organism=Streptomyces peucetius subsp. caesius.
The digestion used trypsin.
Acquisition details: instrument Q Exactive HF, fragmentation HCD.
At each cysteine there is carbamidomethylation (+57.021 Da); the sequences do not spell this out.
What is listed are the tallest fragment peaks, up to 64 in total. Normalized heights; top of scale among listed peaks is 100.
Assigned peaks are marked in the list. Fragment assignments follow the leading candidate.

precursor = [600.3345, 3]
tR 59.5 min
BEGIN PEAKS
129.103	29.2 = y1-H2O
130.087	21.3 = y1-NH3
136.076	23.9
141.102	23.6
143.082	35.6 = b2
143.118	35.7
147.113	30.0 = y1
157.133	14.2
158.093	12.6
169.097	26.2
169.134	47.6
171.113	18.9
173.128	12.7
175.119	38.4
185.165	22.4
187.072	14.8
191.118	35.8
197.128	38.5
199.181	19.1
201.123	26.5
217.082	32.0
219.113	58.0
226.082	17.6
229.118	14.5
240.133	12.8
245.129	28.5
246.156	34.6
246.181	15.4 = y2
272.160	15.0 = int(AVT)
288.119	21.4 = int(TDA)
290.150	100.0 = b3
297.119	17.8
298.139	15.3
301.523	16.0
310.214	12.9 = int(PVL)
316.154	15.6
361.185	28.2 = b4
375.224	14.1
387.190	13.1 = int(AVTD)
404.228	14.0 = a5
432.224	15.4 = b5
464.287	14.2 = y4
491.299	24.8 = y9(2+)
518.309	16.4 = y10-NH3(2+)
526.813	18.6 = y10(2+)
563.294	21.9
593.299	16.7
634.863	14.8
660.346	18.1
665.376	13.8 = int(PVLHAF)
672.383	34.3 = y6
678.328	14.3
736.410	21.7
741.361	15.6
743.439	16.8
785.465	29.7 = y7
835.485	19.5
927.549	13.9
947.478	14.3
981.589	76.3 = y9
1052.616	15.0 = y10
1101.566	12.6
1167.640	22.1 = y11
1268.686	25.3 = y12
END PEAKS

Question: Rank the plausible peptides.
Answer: AAFAAVTDAPVLHAFAVK
Match confidence: near certain